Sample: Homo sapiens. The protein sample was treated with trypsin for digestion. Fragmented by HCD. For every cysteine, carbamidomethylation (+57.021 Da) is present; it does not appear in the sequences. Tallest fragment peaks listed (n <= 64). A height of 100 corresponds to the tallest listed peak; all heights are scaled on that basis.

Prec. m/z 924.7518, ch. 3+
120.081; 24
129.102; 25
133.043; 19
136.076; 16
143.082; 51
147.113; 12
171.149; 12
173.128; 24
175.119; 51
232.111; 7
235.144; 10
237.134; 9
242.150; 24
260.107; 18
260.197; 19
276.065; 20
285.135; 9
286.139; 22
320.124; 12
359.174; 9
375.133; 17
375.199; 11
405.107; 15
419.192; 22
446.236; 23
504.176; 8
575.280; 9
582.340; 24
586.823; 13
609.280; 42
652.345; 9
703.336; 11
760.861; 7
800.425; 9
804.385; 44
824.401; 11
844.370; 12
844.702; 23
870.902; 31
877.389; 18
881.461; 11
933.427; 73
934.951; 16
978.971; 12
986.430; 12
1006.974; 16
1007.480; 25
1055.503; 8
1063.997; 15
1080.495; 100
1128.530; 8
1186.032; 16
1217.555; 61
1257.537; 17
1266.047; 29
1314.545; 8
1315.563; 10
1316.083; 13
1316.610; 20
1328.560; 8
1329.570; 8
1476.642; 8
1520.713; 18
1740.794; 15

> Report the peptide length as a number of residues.
It has 24 residues.

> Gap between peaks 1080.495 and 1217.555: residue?
Gap: 137.060 | Match: histidine (H) | Residue mass: 137.059

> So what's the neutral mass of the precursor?
2771.234 Da [(m/z − 1.00728) × 3].

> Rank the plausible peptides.
- (+43.01)-VVCDENGSKGYGFVHFETQEAAER, 0.99

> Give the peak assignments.
120.08 [imm. F], 133.04 [imm. C(cam)], 136.08 [imm. Y], 143.08 [b1], 175.12 [y1], 232.11 [internal-VC-CO], 237.13 [internal-VH], 242.15 [b2], 260.11 [internal-VC], 276.07 [internal-CD], 285.14 [internal-HF], 375.13 [internal-VCD], 375.20 [y3], 405.11 [internal-CDE], 446.24 [y4], 504.18 [internal-VCDE], 575.28 [y5], 609.28 [y10^2], 703.34 [y6], 760.86 [y13^2], 804.39 [y7], 844.37 [y22^3], 844.70 [y22^3 isotope], 870.90 [y15^2], 877.39 [y23^3], 933.43 [y8], 934.95 [y16^2], 1006.97 [y18^2], 1007.48 [y18^2 isotope], 1064.00 [y19^2], 1080.50 [y9], 1186.03 [y21^2], 1217.56 [y10], 1257.54 [y22-NH3^2], 1266.05 [y22^2], 1520.71 [y13], 1740.79 [y15]